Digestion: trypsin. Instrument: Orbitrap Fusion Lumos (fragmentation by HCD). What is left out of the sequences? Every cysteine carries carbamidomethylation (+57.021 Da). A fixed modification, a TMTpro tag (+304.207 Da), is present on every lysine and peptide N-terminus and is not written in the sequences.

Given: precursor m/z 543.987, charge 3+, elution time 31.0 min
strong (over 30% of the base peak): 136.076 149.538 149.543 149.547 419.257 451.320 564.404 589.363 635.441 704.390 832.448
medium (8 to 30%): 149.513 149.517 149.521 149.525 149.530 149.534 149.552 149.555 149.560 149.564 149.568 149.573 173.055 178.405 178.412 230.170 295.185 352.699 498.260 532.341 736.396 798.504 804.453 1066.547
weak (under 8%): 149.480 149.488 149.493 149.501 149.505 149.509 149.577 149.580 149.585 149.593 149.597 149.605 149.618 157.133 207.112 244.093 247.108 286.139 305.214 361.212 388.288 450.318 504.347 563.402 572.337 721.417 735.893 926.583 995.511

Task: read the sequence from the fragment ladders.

Given a precursor m/z of 543.987 and a charge of 3+, the neutral mass equals 1628.939 Da.

y ladder, read from the C-terminal end, beginning with water plus a proton (19.018):
y1 451.320: +432.302 = K(+304.21)
y2 564.404: +113.084 = L/I
y3 635.441: +71.037 = A
y4 798.504: +163.063 = Y
End of the y ladder to MH+: 831.44 = an unassigned stretch

The b-ion series, read from the N-terminus, with a start of 1.007 (one proton):
b1 419.257: +418.250 = N with the terminal +304.21
b2 532.341: +113.084 = L/I
b3 589.363: +57.022 = G
b4 704.390: +115.027 = D
b5 832.448: +128.058 = Q
b6 995.511: +163.063 = Y
b7 1066.547: +71.036 = A
From the end of the b ladder to the whole peptide (MH+, less water): 545.39 = a gap (could be K(+304.21) + L/I, in either order)

Answer: the peptide is NLGDQYALK, with calculated mass 1628.938 Da. The masses do not tell L from I, so that choice is not read from the ladders.

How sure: 99%
Peak labels: 451.320 [y1] | 832.448 [b5] | 136.076 [immonium Y] | 564.404 [y2] | 704.390 [b4] | 635.441 [y3] | 419.257 [b1] | 589.363 [b3] | 532.341 [b2] | 798.504 [y4] | 804.453 [a5] | 1066.547 [b7] | 173.055 [internal-GD] | 995.511 [b6] | 305.214 [cleaved tag] | 244.093 [internal-DQ] | 286.139 [internal-LGD] | 504.347 [a2] | 572.337 [b3-NH3]